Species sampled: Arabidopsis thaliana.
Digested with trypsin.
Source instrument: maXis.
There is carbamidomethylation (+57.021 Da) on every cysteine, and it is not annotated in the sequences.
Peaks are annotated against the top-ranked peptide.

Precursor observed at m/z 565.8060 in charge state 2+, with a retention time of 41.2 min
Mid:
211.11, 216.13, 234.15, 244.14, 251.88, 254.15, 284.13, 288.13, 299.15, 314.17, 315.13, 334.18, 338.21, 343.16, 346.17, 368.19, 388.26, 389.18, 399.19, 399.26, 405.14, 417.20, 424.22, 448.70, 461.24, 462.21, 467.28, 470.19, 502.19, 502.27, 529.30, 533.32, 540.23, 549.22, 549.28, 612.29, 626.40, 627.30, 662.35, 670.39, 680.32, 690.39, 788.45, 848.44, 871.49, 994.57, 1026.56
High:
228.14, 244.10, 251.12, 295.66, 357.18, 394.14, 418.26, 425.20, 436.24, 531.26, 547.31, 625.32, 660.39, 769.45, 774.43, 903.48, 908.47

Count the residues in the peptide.
Its length is 10 residues.

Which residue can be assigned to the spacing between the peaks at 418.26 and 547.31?
The spacing of 129.05 matches glutamate (E), whose residue mass is 129.04.

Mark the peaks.
y2 +SK 234.15, y4 +AL 418.26, y5 +E 547.31, y6 +L 660.39, y7 +Q 788.45, y8 +D 903.48, b2 +NL 228.14, b3 +D 343.16, y2-H2O 216.13, y5-H2O 529.30, b2-NH3 211.11, internal-LEA 314.17, internal-LDQ 357.18

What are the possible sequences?
NLDQLEALSK
Confidence: confident

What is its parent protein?
Nuclear pore complex protein NUP93A (NUP93A, O22224), residues 36 to 45 (shared; other genes: 1).

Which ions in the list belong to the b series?
b2 and b3.

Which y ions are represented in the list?
y2, y4, y5, y6, y7 and y8.

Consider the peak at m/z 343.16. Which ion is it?
m/z 343.16: b3, the first 3 residues (NLD), charge 1+.